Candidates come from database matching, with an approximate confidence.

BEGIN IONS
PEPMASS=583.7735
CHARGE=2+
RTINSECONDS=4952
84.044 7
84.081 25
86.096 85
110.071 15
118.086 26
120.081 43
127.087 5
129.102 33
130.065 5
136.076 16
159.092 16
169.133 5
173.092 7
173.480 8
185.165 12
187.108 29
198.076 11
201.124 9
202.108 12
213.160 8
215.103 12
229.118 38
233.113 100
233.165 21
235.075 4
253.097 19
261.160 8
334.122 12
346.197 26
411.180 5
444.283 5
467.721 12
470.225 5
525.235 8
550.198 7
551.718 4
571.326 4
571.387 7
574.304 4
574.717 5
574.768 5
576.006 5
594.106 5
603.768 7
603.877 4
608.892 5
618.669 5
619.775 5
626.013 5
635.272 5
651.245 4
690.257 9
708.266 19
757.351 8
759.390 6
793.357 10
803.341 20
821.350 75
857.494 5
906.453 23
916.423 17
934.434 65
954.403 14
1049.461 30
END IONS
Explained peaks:
118.086: y1 +V
233.113: y2 +D
346.197: y3 +I
334.122: b2 +WM(ox)
550.198: b4 +SE
651.245: b5 +T
708.266: b6 +G
821.350: b7 +I
934.434: b8 +I
1049.461: b9 +D
215.103: y2-H2O
690.257: b6-H2O
757.351: b7-CH4SO
803.341: b7-H2O
916.423: b8-H2O
793.357: a7
574.768: precursor-H2O(2+)
201.124: int. ID-CO
229.118: int. ID
235.075: int. M(ox)S
84.044: immonium E-H2O
86.096: immonium L/I
159.092: immonium W
ID: WM(ox)SETGIIDV 98%
Modifications: oxidation on M2; Elemental formula: C51H79N11O18S; Mass error: -0.1 ppm; Intensity explained: 58%; Bond coverage: 7 of 9; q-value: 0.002; Organism: Homo sapiens; Measured neutral mass: 1165.532 Da; Stretches of unproven order: W1-M2, S3-E4

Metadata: The sample analysed here came from Homo sapiens. Sample details: run type: fraction series; strain: SK-N-MC expressing HLA-A*02:01; material: cells; health: Ewing sarcoma; treatment: interferon gamma; dose: 100 IU/mL; time: 24 h; extract: HLA class I peptides (bb7.2 immunoprecipitation); fraction: 7. Prep note: protease digestion skipped. Mass spectrometer: Orbitrap Fusion. Fragmentation method: HCD.